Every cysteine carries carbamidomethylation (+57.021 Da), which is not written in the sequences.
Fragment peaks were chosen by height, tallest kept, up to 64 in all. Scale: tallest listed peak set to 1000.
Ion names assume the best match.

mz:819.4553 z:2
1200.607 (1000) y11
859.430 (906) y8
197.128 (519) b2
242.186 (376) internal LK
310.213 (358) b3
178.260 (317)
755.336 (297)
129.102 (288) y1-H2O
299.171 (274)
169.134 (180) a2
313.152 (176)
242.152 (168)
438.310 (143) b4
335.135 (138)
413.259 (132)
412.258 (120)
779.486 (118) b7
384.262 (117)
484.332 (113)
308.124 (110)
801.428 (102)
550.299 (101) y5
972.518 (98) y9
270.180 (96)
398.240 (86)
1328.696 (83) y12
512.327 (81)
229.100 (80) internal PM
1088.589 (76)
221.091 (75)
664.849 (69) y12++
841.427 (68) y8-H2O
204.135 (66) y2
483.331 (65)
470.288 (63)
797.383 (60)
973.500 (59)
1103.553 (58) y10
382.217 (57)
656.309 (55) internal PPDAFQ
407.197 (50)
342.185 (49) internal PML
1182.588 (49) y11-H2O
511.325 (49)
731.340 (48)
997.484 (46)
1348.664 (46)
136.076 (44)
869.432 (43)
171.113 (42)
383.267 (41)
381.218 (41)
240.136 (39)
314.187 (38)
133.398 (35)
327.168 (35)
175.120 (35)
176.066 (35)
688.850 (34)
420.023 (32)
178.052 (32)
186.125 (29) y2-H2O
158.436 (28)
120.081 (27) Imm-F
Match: PVLKPMLPPDAFQGK
Conf.: 0.99
PTMs: none; Molecular formula: C77H124N18O19S; Precursor mass error: -3.1 ppm; Matched intensity: 57%; Backbone bonds with an ion: 8 of 14; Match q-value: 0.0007

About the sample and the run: The analysed material came from Mus musculus. Experimental condition: material: kidney; time: adult; extract: 80S ribosome (monosome) proteins. The sample was digested using trypsin. Instrument used: Orbitrap Fusion Lumos. Fragmentation used: HCD.